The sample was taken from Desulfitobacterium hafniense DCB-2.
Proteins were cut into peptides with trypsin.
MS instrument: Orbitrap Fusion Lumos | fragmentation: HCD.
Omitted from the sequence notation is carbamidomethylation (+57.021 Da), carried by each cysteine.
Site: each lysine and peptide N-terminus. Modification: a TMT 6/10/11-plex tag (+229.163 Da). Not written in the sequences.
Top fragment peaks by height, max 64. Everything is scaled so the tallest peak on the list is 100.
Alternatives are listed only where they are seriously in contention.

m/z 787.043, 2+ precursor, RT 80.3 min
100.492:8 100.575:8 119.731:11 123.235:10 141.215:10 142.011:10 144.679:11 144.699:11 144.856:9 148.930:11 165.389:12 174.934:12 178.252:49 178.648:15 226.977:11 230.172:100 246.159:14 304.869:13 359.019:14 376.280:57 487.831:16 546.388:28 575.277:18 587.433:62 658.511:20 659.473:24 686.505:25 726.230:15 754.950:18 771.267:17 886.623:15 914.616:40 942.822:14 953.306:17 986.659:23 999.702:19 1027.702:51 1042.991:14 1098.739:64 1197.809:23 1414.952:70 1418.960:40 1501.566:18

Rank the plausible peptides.
KVVELAVK - confident, 98%

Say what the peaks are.
230.172: intact tag; 376.280: y(1); 546.388: y(3); 587.433: b(1); 658.511: a(2); 659.473: y(4); 686.505: b(2); 886.623: a(4); 914.616: b(4); 986.659: y(7); 999.702: a(5); 1027.702: b(5); 1098.739: b(6); 1197.809: b(7)

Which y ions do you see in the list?
y1, y3, y4 and y7.